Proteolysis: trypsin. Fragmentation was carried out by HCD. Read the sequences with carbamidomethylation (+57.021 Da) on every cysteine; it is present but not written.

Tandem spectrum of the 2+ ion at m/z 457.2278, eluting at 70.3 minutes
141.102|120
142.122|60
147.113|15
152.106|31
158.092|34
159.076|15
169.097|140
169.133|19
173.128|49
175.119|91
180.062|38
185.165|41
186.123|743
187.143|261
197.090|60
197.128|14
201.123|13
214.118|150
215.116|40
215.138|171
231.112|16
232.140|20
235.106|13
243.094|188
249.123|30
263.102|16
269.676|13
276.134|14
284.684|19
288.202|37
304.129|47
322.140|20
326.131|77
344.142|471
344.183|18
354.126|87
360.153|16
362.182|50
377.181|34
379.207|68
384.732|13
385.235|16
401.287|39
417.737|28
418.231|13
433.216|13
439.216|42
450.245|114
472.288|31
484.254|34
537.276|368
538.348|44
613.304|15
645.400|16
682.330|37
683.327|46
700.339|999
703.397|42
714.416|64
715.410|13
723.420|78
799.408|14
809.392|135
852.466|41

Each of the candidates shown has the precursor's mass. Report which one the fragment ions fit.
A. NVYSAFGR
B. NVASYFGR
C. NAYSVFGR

NVYSAFGR, listed as A. Tally of matched b and y ions: 9 for A, 7 for B and 5 for C.

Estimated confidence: 90%
Peak labels: 158.092 y1-NH3 | 159.076 internal SA | 175.119 y1 | 186.123 a2 | 197.090 b2-NH3 | 214.118 b2 | 215.116 y2-NH3 | 232.140 y2 | 276.134 internal AFG | 304.129 internal YSA-H2O | 322.140 internal YSA | 360.153 b3-NH3 | 362.182 y3-NH3 | 377.181 b3 | 379.207 y3 | 433.216 y4-NH3 | 450.245 y4 | 537.276 y5 | 700.339 y6 | 799.408 y7
Another precursor seems to contribute: AGEFDEGQHILR (3+), giving 288.202 y2 | 401.287 y3 | 538.348 y4 | 723.420 y6 | 852.466 y7